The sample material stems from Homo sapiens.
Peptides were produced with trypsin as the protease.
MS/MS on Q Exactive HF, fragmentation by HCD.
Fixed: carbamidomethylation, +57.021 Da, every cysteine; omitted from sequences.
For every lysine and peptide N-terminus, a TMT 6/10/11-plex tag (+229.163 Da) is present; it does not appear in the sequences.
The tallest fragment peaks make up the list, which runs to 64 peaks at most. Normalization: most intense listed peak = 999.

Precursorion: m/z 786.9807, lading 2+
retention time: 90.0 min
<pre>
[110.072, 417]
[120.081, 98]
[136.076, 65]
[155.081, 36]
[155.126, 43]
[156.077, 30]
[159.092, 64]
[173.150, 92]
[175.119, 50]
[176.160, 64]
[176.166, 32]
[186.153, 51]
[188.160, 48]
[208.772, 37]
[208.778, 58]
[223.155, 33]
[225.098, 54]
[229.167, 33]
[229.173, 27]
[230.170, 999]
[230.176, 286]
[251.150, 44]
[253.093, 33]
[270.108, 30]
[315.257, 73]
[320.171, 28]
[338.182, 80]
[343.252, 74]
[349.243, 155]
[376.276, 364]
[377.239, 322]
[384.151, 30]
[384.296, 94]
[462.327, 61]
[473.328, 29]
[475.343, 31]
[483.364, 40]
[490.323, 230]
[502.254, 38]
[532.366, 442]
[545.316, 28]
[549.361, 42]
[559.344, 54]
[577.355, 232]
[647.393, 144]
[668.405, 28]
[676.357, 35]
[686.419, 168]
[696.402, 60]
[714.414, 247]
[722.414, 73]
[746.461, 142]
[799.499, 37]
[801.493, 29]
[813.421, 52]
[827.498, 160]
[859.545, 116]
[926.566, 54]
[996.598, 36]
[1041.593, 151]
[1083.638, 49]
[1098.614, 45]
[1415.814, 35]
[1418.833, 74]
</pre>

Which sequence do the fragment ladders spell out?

A neutral mass of 1571.947 Da follows from the precursor at m/z 786.9807 with charge 2+.

The y-ion series, read from the C-terminus, with a start of 19.018 (water plus a proton):
y1 376.276: +357.258 = K(+229.16)
y2 475.343: +99.067 = V
y3 532.366: +57.023 = G
y4 647.393: +115.027 = D
y5 746.461: +99.068 = V
y6 859.545: +113.084 = L/I
y7 996.598: +137.053 = H
y8 1083.638: +87.040 = S
MH+ - last y ion: 489.32 = possibly F + L/I, after taking off the terminal +229.16 (order not shown)

Reading the b ions from the N-terminus, with a proton (1.007) as the start:
b1 377.239: +376.232 = F with the terminal +229.16
b2 490.323: +113.084 = L/I
b3 577.355: +87.032 = S
b4 714.414: +137.059 = H
b5 827.498: +113.084 = L/I
b6 926.566: +99.068 = V
b7 1041.593: +115.027 = D
b8 1098.614: +57.021 = G
MH+ - H2O - last b ion: 456.33 = possibly K(+229.16) + V (order not shown)

The spectrum is assigned to FLSHLVDGVK, calculated mass 1571.944 Da. These steps cannot tell L from I.

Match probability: 99%
Annotation:
m/z 376.276: y(1)
m/z 475.343: y(2)
m/z 532.366: y(3)
m/z 647.393: y(4)
m/z 746.461: y(5)
m/z 859.545: y(6)
m/z 996.598: y(7)
m/z 1083.638: y(8)
m/z 377.239: b(1)
m/z 490.323: b(2)
m/z 577.355: b(3)
m/z 714.414: b(4)
m/z 827.498: b(5)
m/z 926.566: b(6)
m/z 1041.593: b(7)
m/z 1098.614: b(8)
m/z 559.344: b(3)-H2O
m/z 696.402: b(4)-H2O
m/z 349.243: a(1)
m/z 462.327: a(2)
m/z 549.361: a(3)
m/z 686.419: a(4)
m/z 799.499: a(5)
m/z 223.155: internal-HL-CO
m/z 225.098: internal-SH
m/z 251.150: internal-HL
m/z 320.171: internal-LSH-H2O
m/z 338.182: internal-LSH
m/z 110.072: immonium H
m/z 120.081: immonium F
m/z 230.170: whole tag